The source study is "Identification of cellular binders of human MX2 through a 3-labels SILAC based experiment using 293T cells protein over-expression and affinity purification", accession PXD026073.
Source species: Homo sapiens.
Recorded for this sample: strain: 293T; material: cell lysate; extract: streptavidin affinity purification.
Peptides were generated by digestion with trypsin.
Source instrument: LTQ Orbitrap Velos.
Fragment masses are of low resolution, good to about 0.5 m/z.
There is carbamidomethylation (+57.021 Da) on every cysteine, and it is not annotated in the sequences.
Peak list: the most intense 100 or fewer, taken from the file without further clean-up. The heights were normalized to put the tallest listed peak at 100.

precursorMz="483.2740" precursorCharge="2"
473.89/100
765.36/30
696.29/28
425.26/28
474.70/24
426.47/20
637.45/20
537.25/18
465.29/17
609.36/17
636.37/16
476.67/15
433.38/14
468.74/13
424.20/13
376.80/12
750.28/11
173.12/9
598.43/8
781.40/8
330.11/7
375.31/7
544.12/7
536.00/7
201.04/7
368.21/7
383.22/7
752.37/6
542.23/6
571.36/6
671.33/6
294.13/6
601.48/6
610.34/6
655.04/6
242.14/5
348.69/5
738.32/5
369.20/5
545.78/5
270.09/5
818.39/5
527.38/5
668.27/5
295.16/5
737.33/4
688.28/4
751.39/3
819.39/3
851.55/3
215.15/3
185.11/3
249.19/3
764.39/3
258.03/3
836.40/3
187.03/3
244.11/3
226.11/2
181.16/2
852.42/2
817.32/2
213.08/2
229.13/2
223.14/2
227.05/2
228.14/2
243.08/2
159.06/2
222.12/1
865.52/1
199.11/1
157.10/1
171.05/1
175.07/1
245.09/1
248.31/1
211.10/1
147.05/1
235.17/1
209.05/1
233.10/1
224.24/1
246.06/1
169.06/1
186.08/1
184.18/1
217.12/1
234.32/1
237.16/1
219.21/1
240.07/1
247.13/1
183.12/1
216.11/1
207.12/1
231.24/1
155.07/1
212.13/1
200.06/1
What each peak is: 181.16 y1 +R[Label:13C(6)], 295.16 y2 +N, 424.20 y3 +E, 537.25 y4 +I, 636.37 y5 +V, 765.36 y6 +E, 201.04 b2 +SI, 330.11 b3 +E, 542.23 b5 +VI, 671.33 b6 +E, 173.12 a2, 473.89 parent-H2O++
Candidates, best first:
1. SIEVIENR[Label:13C(6)]: fairly high
Calculated mass: 964.5285 Da
Intensity explained: 33%
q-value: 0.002
Protein match: Nuclear autoantigenic sperm protein (NASP, P49321)
Protein positions: 610-617
Neutral mass: 964.533 Da